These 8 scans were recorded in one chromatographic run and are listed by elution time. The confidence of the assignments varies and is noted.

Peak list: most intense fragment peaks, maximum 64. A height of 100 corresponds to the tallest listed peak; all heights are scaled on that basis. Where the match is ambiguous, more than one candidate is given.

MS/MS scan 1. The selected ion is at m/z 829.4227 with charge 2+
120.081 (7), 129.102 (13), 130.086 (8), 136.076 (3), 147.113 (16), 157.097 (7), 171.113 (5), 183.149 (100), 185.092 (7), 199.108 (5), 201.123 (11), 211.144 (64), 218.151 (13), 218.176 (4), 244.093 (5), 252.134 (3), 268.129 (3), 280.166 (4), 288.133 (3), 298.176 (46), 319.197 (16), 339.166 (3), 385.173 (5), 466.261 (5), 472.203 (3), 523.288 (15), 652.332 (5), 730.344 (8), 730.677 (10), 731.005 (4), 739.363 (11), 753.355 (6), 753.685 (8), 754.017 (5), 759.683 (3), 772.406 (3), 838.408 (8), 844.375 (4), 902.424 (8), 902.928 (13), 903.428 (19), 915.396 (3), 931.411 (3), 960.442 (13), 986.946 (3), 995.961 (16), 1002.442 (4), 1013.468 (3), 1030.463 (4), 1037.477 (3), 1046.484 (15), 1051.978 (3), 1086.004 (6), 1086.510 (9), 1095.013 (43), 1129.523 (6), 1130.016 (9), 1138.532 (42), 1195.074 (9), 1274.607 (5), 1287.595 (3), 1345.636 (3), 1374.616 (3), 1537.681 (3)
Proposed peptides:
  DGALEEQIERLQEK [60%]
Peak assignments: 147.113 [y(1)+]; 244.093 [b(3)+]; 129.102 [y(1)-H2O+]; 130.086 [y(1)-NH3+]; 339.166 [b(4)-H2O+]; 838.408 [b(8)-H2O+]

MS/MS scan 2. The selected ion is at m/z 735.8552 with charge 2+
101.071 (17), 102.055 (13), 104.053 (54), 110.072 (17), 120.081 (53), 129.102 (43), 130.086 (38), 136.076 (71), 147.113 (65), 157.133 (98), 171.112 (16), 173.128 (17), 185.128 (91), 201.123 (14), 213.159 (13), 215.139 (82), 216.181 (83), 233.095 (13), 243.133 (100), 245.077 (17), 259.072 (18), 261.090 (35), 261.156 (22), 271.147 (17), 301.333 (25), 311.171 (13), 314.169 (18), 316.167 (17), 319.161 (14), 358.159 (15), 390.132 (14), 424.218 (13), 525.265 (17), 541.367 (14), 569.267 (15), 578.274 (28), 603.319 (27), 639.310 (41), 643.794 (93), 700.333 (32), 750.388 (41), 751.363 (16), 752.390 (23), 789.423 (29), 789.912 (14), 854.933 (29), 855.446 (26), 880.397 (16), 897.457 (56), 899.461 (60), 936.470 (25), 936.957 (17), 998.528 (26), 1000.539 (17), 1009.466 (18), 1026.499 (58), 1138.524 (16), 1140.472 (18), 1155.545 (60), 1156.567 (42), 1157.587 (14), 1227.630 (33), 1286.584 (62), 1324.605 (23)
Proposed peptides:
  ALMEEFFRQGDK [99%]
Chemical formula: C65H99N17O20S
Calculated monoisotopic mass: 1469.6973 Da
Mass error: -1.0 ppm
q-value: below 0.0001
Residues the ladder does not order: R8-Q9, G10-D11
Peak assignments: 147.113 [y(1)+]; 319.161 [y(3)+]; 603.319 [y(5)+]; 750.388 [y(6)+]; 897.457 [y(7)+]; 1026.499 [y(8)+]; 1155.545 [y(9)+]; 578.274 [y(9)++]; 1286.584 [y(10)+]; 643.794 [y(10)++]; 700.333 [y(11)++]; 185.128 [b(2)+]; 316.167 [b(3)+]; 1324.605 [b(11)+]; 129.102 [y(1)-H2O+]; 130.086 [y(1)-NH3+]; 1009.466 [y(8)-NH3+]; 1138.524 [y(9)-NH3+]; 569.267 [y(9)-H2O++]; 157.133 [a(2)+]; 233.095 [int(ME-CO)]; 261.090 [int(ME)]; 390.132 [int(MEE)]; 101.071 [Q immonium]; 102.055 [E immonium]; 104.053 [M immonium]; 120.081 [F immonium]

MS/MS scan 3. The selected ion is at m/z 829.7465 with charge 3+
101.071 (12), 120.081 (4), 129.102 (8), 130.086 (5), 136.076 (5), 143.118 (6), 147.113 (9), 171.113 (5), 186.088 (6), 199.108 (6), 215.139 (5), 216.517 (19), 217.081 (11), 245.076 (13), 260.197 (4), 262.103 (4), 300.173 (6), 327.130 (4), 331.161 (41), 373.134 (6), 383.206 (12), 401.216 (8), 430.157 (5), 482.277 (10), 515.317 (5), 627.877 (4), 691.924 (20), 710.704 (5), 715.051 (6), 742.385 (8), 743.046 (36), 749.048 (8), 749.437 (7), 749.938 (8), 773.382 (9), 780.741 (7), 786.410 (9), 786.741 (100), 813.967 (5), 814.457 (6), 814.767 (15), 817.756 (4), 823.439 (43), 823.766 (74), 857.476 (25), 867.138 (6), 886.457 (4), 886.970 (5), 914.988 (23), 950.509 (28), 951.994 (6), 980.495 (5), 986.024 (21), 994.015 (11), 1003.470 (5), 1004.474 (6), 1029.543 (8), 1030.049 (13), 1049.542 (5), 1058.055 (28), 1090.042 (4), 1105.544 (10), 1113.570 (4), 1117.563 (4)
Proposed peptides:
  DEQGSAADSEDSPTIEAVRLLRK [99%]
Chemical formula: C102H171N31O41
Calculated monoisotopic mass: 2486.2249 Da
Mass error: -2.9 ppm
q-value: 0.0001
Residues the ladder does not order: D1-E2, S12-R22
Peak assignments: 147.113 [y(1)+]; 691.924 [y(12)++]; 749.437 [y(13)++]; 813.967 [y(14)++]; 857.476 [y(15)++]; 914.988 [y(16)++]; 950.509 [y(17)++]; 986.024 [y(18)++]; 1029.543 [y(19)++]; 1058.055 [y(20)++]; 245.076 [b(2)+]; 373.134 [b(3)+]; 430.157 [b(4)+]; 129.102 [y(1)-H2O+]; 130.086 [y(1)-NH3+]; 1049.542 [y(20)-NH3++]; 1113.570 [y(21)-NH3++]; 217.081 [a(2)+]; 101.071 [Q immonium]; 749.938 [y(13)++ iso1]; 1030.049 [y(19)++ iso1]

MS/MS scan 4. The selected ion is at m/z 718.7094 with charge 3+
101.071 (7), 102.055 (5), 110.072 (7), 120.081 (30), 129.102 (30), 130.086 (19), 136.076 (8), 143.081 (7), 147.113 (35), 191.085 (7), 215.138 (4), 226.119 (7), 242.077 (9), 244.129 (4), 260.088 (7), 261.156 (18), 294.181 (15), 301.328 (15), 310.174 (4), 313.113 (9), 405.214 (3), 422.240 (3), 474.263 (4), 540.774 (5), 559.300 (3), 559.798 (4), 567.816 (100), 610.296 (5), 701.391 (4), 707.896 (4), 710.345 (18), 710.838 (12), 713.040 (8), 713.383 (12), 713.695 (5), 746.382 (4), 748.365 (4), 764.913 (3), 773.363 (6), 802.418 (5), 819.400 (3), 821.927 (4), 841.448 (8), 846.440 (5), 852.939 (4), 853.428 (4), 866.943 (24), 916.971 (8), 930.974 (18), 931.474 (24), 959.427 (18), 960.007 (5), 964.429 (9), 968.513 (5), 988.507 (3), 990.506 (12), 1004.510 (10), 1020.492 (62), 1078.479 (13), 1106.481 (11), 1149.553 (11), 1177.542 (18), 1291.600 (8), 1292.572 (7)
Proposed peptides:
  SMGAVVRGFDTRAAALEQFK [90%]
Chemical formula: C94H152N28O28S
Calculated monoisotopic mass: 2153.1052 Da
Mass error: +0.6 ppm
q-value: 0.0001
Residues the ladder does not order: S1-D10, T11-L16
Peak assignments: 147.113 [y(1)+]; 294.181 [y(2)+]; 422.240 [y(3)+]; 567.816 [y(10)++]; 1020.492 [b(10)+]; 802.418 [b(16)++]; 866.943 [b(17)++]; 930.974 [b(18)++]; 1004.510 [b(19)++]; 129.102 [y(1)-H2O+]; 130.086 [y(1)-NH3+]; 405.214 [y(3)-NH3+]; 559.300 [y(10)-NH3++]; 846.440 [y(15)-NH3++]; 960.007 [y(18)-NH3++]; 191.085 [a(2)+]; 713.040 [p-NH3+++]; 143.081 [int(AA)]; 101.071 [Q immonium]; 102.055 [E immonium]; 120.081 [F immonium]; 559.798 [y(10)-NH3++ iso1]; 931.474 [b(18)++ iso1]
Probable co-eluting peptide: DGSAFGEYGGWYK, charge 2, m/z 718.81; its peaks: 260.088 [b(3)+]; 310.174 [y(2)+]; 610.296 [y(5)+]; 773.363 [y(6)+]; 959.427 [y(8)+]

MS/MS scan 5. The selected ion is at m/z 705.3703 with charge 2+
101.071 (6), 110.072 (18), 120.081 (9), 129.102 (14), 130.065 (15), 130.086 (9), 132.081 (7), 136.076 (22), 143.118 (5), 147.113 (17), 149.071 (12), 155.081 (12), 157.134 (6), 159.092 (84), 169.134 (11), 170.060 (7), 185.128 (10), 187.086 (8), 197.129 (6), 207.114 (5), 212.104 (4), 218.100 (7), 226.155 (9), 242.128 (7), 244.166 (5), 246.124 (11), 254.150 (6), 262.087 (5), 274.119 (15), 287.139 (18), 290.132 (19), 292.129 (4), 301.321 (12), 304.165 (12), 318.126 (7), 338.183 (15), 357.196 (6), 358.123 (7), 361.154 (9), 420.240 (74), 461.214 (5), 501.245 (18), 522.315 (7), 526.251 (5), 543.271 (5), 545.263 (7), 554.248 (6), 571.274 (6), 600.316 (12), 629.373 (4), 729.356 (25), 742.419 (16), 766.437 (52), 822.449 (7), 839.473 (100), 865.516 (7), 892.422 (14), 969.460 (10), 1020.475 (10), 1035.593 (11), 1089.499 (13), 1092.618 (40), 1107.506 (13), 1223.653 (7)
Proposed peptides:
  WMGPVPPTANARL [90%]
Chemical formula: C64H100N18O16S
Calculated monoisotopic mass: 1408.7285 Da
Mass error: -1.8 ppm
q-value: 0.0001
Residues the ladder does not order: P4-V5, P7-L13
Peak assignments: 742.419 [y(7)+]; 839.473 [y(8)+]; 420.240 [y(8)++]; 1035.593 [y(10)+]; 1092.618 [y(11)+]; 1223.653 [y(12)+]; 318.126 [b(2)+]; 571.274 [b(5)+]; 822.449 [y(8)-NH3+]; 290.132 [a(2)+]; 543.271 [a(5)+]; 254.150 [int(GPV)]; 159.092 [W immonium]
Probable co-eluting peptide: SLHYVEYQSWV, charge 2, m/z 705.84; its peaks: 304.165 [y(2)+]; 338.183 [b(3)+]; 501.245 [b(4)+]; 600.316 [b(5)+]; 729.356 [b(6)+]; 892.422 [b(7)+]; 1020.475 [b(8)+]; 1107.506 [b(9)+]

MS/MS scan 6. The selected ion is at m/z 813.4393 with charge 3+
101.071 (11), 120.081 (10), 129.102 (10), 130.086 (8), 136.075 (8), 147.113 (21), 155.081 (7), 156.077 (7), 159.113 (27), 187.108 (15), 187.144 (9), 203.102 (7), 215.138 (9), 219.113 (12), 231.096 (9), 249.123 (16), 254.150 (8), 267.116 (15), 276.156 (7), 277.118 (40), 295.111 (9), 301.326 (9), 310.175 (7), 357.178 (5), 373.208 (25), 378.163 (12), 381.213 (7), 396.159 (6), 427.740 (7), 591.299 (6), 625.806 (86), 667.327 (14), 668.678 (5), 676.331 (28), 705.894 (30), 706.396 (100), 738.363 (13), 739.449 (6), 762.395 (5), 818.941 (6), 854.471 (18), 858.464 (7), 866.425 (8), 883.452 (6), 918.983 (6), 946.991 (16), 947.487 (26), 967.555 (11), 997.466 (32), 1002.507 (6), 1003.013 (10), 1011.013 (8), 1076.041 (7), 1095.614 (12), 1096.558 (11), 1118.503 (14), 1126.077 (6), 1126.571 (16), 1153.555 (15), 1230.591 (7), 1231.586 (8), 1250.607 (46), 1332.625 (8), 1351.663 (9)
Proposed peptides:
  LERVLQDLQLDQENQQDLLK [90%]
Chemical formula: C104H176N30O37
Calculated monoisotopic mass: 2437.2813 Da
Mass error: +6.1 ppm
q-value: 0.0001
Residues the ladder does not order: L1-Q6, D11-E13, N14-D17
Peak assignments: 147.113 [y(1)+]; 187.144 [y(3)++]; 858.464 [y(7)+]; 1230.591 [y(10)+]; 739.449 [b(6)+]; 854.471 [b(7)+]; 427.740 [b(7)++]; 967.555 [b(8)+]; 1095.614 [b(9)+]; 129.102 [y(1)-H2O+]; 130.086 [y(1)-NH3+]; 215.138 [a(2)+]; 101.071 [Q immonium]; 1231.586 [y(10)+ iso1]
Probable co-eluting peptide: FETPGVMQFSVEEK, charge 2, m/z 814.39; its peaks: 276.156 [y(2)+]; 277.118 [b(2)+]; 378.163 [b(3)+]; 591.299 [y(5)+]; 738.363 [y(6)+]; 866.425 [y(7)+]; 997.466 [y(8)+]; 1153.555 [y(10)+]; 1250.607 [y(11)+]

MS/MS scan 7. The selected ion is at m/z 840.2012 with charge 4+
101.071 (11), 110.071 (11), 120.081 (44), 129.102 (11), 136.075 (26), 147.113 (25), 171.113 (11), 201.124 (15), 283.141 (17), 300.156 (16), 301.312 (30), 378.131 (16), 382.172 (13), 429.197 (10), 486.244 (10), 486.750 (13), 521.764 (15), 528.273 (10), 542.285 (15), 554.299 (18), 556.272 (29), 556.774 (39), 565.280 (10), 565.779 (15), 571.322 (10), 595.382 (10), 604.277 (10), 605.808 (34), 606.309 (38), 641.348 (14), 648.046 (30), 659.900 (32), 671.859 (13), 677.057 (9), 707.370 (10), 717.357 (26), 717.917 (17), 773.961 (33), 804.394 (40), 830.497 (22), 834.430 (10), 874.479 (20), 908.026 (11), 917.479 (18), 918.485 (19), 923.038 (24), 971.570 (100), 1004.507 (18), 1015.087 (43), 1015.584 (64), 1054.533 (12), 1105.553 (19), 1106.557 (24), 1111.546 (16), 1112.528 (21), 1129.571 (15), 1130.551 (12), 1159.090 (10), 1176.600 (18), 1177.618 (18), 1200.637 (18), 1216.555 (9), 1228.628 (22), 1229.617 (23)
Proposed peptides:
  IGELEVGQM(ox)ENISPGQIIDEPIRPVNIPRK [90%]
Chemical formula: C146H245N41O47S
Calculated monoisotopic mass: 3356.7762 Da
Mass error: -0.2 ppm
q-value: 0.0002
Residues the ladder does not order: I1-G2, L4-E5, G7-N11, G15-Q16, I18-D19, P21-R29
Peak assignments: 147.113 [y(1)+]; 595.382 [y(10)++]; 659.900 [y(11)++]; 773.961 [y(13)++]; 830.497 [y(14)++]; 923.038 [y(16)++]; 971.570 [y(17)++]; 648.046 [y(17)+++]; 1015.087 [y(18)++]; 677.057 [y(18)+++]; 171.113 [b(2)+]; 300.156 [b(3)+]; 542.285 [b(5)+]; 641.348 [b(6)+]; 1216.555 [b(11)+]; 129.102 [y(1)-H2O+]; 283.141 [int(PGQ)]; 429.197 [int(GELE)]; 101.071 [Q immonium]; 1015.584 [y(18)++ iso1]
Probable co-eluting peptide: EVVRSAEEAASVLATSISPEQCIK, charge 3, m/z 839.77; its peaks: 571.322 [b(5)+]; 717.357 [y(6)+]; 804.394 [y(7)+]; 917.479 [y(8)+]; 1004.507 [y(9)+]; 1105.553 [y(10)+]; 1176.600 [y(11)+]

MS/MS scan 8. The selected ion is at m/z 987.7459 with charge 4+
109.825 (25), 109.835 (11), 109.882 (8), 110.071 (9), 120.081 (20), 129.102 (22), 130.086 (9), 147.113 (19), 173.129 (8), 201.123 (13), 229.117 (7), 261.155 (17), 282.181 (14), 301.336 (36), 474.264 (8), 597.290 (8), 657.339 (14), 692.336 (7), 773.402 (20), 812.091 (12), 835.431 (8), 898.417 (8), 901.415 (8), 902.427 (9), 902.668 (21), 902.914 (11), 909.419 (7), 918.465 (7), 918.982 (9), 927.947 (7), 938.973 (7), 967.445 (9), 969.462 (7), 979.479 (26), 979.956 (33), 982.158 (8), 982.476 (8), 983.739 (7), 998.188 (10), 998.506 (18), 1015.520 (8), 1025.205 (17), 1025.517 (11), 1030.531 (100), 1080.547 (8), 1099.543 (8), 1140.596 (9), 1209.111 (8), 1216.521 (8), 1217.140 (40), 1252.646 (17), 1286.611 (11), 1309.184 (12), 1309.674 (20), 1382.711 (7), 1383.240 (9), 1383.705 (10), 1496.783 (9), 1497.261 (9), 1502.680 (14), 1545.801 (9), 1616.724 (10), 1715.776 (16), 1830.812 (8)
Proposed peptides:
  ISVEDADEPPMFLAPSYIHEVQENAAAGTVVGRVHAK [60%]
Peak assignments: 147.113 [y(1)+]; 1217.140 [y(23)++]; 1252.646 [y(24)++]; 835.431 [y(24)+++]; 1309.184 [y(25)++]; 1382.711 [y(26)++]; 1496.783 [y(28)++]; 998.188 [y(28)+++]; 1030.531 [y(29)+++]; 201.123 [b(2)+]; 129.102 [y(1)-H2O+]; 130.086 [y(1)-NH3+]; 282.181 [b(3)-H2O+]; 597.290 [b(6)-H2O+]; 173.129 [a(2)+]; 657.339 [int(PPMFLA)]; 110.071 [H immonium]; 120.081 [F immonium]; 1309.674 [y(25)++ iso1]

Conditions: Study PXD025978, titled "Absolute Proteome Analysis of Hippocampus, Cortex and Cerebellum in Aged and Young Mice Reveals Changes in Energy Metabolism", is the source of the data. The specimen is from Mus musculus. Sample details: strain: C57BL/10J; extract: SDS lysate, MED FASP LysC and trypsin digest. enzyme=trypsin. Instrument: Q Exactive HF, HCD.